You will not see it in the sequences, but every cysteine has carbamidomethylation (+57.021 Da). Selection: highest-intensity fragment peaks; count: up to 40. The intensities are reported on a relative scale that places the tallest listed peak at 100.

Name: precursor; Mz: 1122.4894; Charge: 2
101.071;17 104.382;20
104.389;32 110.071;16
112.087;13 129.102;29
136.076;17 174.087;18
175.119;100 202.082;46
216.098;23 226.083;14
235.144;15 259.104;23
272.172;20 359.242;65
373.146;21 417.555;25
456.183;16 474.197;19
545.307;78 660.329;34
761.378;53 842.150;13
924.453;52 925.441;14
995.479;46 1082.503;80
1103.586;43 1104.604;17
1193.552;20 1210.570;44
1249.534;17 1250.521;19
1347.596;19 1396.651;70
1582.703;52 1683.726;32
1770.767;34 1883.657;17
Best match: NSGNTSTGEWQSAYTDADAIR
Probability correct: 99%
Mods: none; Formula: C92H138N28O38; Theoretical neutral mass: 2242.9727 Da; Precursor error: -3.8 ppm; Organism: Bordetella bronchiseptica
Marked peaks: imm(Q) 101.07, imm(R-NH3) 112.09, imm(Y) 136.08, a2+ 174.09, y1+ 175.12, b2+ 202.08, int(NT) 216.10, b3+ 259.10, y3+ 359.24, b4+ 373.15, b5-H2O+ 456.18, b5+ 474.20, y5+ 545.31, y6+ 660.33, y7+ 761.38, y8+ 924.45, y9+ 995.48, y10+ 1082.50, y11-NH3+ 1193.55, y11+ 1210.57, y12+ 1396.65, y14+ 1582.70, y16+ 1770.77

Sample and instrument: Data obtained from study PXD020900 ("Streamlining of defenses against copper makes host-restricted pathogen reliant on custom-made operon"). Derived from Bordetella bronchiseptica. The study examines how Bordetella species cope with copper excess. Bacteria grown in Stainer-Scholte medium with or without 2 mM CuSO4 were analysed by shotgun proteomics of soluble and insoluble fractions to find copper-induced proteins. The sample: material: cells; medium: Stainer-Scholte medium. The proteins were cleaved with trypsin. Instrument for these spectra: Q Exactive.